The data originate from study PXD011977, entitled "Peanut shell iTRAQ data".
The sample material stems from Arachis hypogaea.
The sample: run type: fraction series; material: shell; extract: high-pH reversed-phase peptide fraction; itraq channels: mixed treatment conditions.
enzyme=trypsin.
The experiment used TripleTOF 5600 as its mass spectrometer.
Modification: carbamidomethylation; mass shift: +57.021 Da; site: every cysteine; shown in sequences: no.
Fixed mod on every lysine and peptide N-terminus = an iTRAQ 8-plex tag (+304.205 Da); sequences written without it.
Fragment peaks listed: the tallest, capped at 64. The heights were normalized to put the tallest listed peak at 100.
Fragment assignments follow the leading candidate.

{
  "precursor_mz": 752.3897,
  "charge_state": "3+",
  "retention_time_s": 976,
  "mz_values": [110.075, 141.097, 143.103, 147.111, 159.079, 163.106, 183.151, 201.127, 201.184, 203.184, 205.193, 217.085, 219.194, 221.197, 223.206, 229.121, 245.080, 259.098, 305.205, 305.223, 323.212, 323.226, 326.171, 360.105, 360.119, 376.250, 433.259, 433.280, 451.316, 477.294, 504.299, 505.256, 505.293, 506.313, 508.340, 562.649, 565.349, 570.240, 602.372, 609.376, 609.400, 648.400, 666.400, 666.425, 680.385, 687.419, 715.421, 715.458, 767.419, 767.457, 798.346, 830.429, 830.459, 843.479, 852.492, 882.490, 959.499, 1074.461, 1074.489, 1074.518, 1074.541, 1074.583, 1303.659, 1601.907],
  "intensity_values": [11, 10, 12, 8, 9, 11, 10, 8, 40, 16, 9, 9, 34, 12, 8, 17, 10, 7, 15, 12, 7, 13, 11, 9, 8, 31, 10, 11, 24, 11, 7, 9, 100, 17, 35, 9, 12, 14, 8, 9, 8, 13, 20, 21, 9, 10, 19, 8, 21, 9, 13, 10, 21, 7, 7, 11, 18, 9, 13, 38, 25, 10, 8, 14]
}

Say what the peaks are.
326.17 PID internal, 360.11 DED internal, 376.25 b1, 451.32 y1, 477.29 a2, 505.29 b2, 508.34 y2, 570.24 PIDED internal, 609.38 y3, 648.40 y4-H2O, 666.40 y4, 715.42 b4, 767.46 y5, 830.46 b5, 882.49 y6, 959.50 b6, 1074.52 b7

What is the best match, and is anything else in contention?
AEPIDEDLDADTGTGK - near certain, 99%

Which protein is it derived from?
non-specific serine/threonine protein kinase (Ahy_B03g061868, A0A444ZSJ6), residues 491 to 506; the same sequence is also encoded elsewhere (other genes: 1).

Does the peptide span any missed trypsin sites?
Zero missed sites.

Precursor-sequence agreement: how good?
Theoretical m/z 752.3881; mass error +2.1 ppm.